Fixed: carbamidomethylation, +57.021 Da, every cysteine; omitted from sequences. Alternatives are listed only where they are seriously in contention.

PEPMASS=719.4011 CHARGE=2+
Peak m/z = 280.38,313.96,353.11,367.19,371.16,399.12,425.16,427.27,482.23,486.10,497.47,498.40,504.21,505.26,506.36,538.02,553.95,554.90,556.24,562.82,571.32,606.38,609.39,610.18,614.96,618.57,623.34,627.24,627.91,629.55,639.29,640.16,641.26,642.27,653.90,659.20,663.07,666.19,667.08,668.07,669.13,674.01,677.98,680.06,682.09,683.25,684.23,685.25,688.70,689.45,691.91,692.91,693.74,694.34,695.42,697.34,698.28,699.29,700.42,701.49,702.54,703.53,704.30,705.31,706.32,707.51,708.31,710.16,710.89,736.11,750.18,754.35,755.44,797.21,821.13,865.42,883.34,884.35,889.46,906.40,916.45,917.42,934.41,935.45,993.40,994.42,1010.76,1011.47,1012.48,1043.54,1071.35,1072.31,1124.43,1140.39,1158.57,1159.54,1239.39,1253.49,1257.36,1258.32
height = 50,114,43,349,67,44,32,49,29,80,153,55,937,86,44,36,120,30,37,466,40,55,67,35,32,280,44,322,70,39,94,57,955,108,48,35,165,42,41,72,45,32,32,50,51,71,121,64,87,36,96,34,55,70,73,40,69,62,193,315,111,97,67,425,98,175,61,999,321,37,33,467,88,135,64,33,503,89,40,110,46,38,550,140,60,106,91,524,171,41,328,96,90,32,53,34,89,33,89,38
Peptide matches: {"LAEIQELHHSVR[Label:13C(6)]": "99%"}
Molecular formula: C56[13C]6H102N20O19; Monoisotopic mass: 1436.7831 Da; Precursor mass error: +3.1 ppm; Cleavages seen: 10 of 11; Order taken from the database: V11-R12
Annotated peaks:
y3 +SVR[Label:13C(6)]: 367.19
y4 +H: 504.21
y5 +H: 641.26
y6 +L: 754.35
y7 +E: 883.34
y8 +Q: 1011.47
y9 +I: 1124.43
y9 2+: 562.82
y10 +E: 1253.49
y10 2+: 627.24
y11 2+ +A: 663.07
b3 +LAE: 313.96
b4 +I: 427.27
b6 +QE: 684.23
b7 +L: 797.21
b8 +H: 934.41
b9 +H: 1071.35
b10 +S: 1158.57
y4-H2O: 486.10
y5-H2O: 623.34
y7-H2O: 865.42
y8-H2O: 993.40
y8-NH3: 994.42
y9-H2O 2+: 553.95
b6-H2O: 666.19
b8-H2O: 916.45
a4: 399.12
a8: 906.40
prec-H2O 2+: 710.16
y4 isotope: 505.26
y5 isotope: 642.27
b6 isotope: 685.25
y6 isotope: 755.44
y7 isotope: 884.35
b8 isotope: 935.45
y8 isotope: 1012.48
b9 isotope: 1072.31
b10 isotope: 1159.54

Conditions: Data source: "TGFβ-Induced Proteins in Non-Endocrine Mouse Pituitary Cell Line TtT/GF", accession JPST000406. Sample source (organism): Mus musculus. The study asks which proteins are induced by TGFβ in the mouse pituitary cell line TtT/GF, which has folliculostellate and pericyte-like properties. SILAC was used: vehicle-treated cells in light medium were mixed with heavy-labelled cells treated with TGFβ or with the TGFβ receptor I inhibitor SB431542, in three experiments, with fractionated samples measured twice. Recorded for this sample: strain: TtT/GF; material: cultured cells; silac mix: vehicle (light) and SB431542 TGFβ receptor I inhibitor (heavy); fraction: fraction 13. Proteins were digested with trypsin. Data acquired on LTQ Orbitrap. MS2 resolution: low (0.5 m/z tolerance).